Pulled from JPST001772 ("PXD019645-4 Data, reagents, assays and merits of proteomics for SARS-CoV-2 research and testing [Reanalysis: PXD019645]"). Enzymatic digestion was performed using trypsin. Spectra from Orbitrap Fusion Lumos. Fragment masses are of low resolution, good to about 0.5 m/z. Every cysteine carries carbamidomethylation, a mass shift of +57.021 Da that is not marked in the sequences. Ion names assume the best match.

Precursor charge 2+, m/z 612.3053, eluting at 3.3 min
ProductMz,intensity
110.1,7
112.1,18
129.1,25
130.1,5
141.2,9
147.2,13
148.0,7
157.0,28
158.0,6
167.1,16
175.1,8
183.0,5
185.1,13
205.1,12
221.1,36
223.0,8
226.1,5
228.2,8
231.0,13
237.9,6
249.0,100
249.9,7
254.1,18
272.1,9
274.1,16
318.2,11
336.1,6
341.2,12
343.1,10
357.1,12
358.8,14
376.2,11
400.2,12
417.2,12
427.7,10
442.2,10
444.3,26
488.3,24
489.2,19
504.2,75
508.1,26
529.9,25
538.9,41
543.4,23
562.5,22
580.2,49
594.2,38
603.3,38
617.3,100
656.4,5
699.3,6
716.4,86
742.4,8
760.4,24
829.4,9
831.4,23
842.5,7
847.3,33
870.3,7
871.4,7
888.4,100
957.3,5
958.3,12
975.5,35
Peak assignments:
y5	617.3
y8	888.4
b2	249.0
y6	716.4
y4	504.2
y10^2	538.9
precursor-H2O^2	603.3
a2	221.1
y9	975.5
b5	508.1
y1-H2O	129.1
y9^2	488.3
y7	831.4
y6^2	358.8
b2-H2O	231.0
y3	417.2
y3-NH3	400.2
b3-H2O	318.2
b3	336.1
y6-NH3	699.3
y9-H2O	957.3
Possible sequences:
1) M[+15.9949]TSGDVLSNRK, probability 0.99
Chemical formula: C48H86N16O19S | Precursor error: -1.3 ppm | Share of listed intensity explained: 57% | Bonds covered: 8 of 10